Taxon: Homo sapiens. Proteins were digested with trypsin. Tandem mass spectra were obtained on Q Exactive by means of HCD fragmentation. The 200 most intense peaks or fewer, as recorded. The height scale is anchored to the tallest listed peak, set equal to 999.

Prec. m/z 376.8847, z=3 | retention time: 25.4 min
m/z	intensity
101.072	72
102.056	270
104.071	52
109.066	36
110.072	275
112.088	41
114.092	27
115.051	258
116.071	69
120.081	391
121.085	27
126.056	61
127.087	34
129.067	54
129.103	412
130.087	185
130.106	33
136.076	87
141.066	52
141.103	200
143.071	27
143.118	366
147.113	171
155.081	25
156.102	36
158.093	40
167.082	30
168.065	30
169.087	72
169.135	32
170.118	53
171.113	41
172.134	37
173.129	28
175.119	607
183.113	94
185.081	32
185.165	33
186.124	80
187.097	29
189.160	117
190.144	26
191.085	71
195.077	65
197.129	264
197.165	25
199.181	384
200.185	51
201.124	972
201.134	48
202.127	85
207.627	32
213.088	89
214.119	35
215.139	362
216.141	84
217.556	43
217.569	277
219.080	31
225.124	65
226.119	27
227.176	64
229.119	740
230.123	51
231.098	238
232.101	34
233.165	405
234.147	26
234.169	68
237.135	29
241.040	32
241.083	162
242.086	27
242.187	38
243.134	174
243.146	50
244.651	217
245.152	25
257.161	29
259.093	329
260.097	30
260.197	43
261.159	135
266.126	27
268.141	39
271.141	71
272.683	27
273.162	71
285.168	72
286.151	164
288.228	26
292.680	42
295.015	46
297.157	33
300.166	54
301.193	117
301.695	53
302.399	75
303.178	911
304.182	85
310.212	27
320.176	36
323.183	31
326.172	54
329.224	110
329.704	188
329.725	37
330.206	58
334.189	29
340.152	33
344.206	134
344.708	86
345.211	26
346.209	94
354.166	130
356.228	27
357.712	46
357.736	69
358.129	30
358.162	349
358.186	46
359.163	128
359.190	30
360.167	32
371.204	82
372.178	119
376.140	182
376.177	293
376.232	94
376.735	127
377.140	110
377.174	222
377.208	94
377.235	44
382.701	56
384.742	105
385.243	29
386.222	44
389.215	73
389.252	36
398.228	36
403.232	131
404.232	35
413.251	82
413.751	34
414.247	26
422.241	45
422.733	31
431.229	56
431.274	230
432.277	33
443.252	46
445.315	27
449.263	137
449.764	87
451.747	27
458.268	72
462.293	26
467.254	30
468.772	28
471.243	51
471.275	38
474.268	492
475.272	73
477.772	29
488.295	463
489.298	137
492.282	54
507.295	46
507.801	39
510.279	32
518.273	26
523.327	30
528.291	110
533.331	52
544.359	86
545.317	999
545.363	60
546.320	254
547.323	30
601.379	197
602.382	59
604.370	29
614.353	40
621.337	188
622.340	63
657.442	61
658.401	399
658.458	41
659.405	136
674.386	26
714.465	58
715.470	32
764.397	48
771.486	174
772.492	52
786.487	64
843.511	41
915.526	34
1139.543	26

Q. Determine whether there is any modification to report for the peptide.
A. Yes, the peptide carries a diglycine remnant of ubiquitin on K6.

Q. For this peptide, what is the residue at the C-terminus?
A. Arginine (R).

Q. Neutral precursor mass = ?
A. Using (m/z − 1.00728) × 3, the mass is 1127.632 Da.

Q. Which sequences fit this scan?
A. LEDIIK[+114.0429]QR (secure)

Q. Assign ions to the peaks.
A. y3 at 545.317, y2 at 303.178, y1 at 175.119, y4 at 658.401, a2 at 215.139, b3 at 358.162, imm. E at 102.056, y3 isotope at 546.320, y4^2 at 329.704, y5 at 771.486, b2 at 243.134, y2-NH3 at 286.151, y4 isotope at 659.405, b3 isotope at 359.163, y3-NH3 at 528.291, y2 isotope at 304.182, a2 isotope at 216.141, y2-H2O at 285.168, imm. Q at 101.072, y3^2 at 273.162, b2-H2O at 225.124, y4^2 isotope at 330.206, y5 isotope at 772.492, b4 at 471.243, a4 at 443.252, imm. R-NH3 at 112.088, y1-NH3 at 158.093, b3-H2O at 340.152, b3 2nd isotope at 360.167, y3 2nd isotope at 547.323, b7^2 at 477.772

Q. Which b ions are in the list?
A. b2, b3, b4 and b7.

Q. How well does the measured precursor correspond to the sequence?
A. +2.1 ppm, based on a calculated m/z of 376.8839.